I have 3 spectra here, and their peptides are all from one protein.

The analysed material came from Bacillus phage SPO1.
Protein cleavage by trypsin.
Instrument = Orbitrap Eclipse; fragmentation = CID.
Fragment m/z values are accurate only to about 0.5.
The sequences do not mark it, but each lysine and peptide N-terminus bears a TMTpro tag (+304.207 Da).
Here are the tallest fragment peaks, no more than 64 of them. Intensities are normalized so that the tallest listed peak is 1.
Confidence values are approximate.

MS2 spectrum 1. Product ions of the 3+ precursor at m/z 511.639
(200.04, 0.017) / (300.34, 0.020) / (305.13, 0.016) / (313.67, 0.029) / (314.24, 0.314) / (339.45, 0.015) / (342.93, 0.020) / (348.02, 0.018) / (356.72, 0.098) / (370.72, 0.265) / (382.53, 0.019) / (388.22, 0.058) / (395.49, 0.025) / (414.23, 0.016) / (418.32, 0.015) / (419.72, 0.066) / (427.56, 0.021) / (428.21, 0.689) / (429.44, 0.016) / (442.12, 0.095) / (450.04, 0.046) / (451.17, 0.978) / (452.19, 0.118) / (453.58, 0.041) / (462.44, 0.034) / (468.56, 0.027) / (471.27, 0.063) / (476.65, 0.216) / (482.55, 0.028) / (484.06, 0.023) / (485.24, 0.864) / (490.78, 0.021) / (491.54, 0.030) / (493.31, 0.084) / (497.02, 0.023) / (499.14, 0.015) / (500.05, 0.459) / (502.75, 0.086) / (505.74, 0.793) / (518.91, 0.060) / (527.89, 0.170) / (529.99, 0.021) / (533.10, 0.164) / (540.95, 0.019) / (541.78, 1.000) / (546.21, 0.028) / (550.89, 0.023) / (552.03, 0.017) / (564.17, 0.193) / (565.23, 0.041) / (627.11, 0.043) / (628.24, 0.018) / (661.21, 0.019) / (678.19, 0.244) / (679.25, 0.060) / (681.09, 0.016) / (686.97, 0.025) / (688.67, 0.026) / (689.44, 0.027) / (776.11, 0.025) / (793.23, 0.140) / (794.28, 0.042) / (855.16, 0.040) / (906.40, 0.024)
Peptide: HANLDNLK (99%)
Annotation: b3²⁺ = 314.24, b4²⁺ = 370.72, b5²⁺ = 428.21, b1 = 442.12, y1 = 451.17, y1 isotope = 452.19, y5²⁺ = 453.58, b6-NH3²⁺ or b6-H2O²⁺ = 476.65, b6²⁺ = 485.24, precursor-H2O³⁺ = 505.74, b7-NH3²⁺ or b7-H2O²⁺ = 533.10, b7²⁺ = 541.78, y2 = 564.17, y2 isotope = 565.23, b3 = 627.11, b3 isotope = 628.24, y3 = 678.19, y3 isotope = 679.25, y4 = 793.23, y4 isotope = 794.28, y5 = 906.40

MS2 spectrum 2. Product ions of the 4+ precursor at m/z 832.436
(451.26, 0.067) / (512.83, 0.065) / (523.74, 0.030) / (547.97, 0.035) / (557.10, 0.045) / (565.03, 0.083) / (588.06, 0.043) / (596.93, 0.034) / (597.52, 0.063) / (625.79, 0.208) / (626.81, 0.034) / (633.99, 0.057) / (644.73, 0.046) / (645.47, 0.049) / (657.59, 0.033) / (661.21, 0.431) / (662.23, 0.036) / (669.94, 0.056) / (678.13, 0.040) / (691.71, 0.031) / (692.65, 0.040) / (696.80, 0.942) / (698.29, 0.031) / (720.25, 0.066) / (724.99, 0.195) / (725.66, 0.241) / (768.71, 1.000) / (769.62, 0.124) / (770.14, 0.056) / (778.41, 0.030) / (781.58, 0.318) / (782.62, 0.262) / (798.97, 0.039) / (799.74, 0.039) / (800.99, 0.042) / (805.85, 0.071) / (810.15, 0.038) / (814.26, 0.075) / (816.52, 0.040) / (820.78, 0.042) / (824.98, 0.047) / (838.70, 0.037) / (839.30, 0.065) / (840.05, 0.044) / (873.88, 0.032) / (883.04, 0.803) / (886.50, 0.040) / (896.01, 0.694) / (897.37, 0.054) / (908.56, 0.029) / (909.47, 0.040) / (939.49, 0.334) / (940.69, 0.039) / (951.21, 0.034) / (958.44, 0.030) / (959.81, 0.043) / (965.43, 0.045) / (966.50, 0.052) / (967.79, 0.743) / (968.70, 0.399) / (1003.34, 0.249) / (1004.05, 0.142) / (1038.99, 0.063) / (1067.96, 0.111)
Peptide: HDLSYGSEGAAGIDLPYYDDKK (99%)
Annotation: y1 = 451.26, b9²⁺ = 625.79, b10²⁺ = 661.21, b11²⁺ = 696.80, b12²⁺ = 725.66, y9²⁺ = 883.04, b15²⁺ = 896.01, y10²⁺ = 939.49, y11²⁺ = 967.79, y12²⁺ = 1003.34, y14²⁺ = 1067.96

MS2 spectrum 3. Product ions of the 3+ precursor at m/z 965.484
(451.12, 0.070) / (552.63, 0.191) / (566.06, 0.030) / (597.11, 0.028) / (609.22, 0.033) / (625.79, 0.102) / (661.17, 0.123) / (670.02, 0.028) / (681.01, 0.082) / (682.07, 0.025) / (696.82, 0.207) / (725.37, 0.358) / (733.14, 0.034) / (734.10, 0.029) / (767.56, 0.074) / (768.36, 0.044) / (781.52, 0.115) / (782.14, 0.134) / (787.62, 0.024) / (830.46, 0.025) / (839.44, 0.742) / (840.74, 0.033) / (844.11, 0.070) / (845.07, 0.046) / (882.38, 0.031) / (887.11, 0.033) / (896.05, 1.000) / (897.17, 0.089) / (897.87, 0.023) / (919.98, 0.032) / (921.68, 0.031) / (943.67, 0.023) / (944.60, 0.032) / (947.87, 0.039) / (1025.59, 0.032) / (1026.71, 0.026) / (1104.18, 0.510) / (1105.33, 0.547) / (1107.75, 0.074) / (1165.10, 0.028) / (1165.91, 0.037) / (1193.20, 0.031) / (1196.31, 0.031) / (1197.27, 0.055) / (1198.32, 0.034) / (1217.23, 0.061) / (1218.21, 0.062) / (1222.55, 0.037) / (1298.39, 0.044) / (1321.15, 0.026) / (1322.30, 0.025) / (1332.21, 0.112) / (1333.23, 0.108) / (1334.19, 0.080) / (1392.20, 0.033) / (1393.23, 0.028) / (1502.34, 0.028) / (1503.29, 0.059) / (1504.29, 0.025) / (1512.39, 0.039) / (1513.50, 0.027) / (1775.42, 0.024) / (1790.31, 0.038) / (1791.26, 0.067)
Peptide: HDLSYGSEGAAGIDLPYYDDK (99%)
Annotation: y1 = 451.12, y6²⁺ = 552.63, y2 = 566.06, b8²⁺ = 597.11, y7²⁺ = 609.22, b9²⁺ = 625.79, b10²⁺ = 661.17, b3 = 670.02, y3 = 681.01, y3 isotope = 682.07, b11²⁺ = 696.82, b12²⁺ = 725.37, b13²⁺ = 782.14, b14²⁺ = 839.44, y4 = 844.11, y4 isotope = 845.07, b15²⁺ = 896.05, b17²⁺ = 1025.59, y6 = 1104.18, b8 = 1193.20, y7 = 1217.23, b10 = 1321.15, b10 isotope = 1322.30, y8 = 1332.21, y8 isotope = 1333.23, b11 = 1392.20, b11 isotope = 1393.23, y10 = 1502.34

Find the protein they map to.
dUTP diphosphatase (22.1, B6V2T0).

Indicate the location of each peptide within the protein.
HDLSYGSEGAAGIDLPYYDDK (16-36), HDLSYGSEGAAGIDLPYYDDKK (16-37), HANLDNLK (38-45).

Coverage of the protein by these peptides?
30 of 171 residues covered (18%).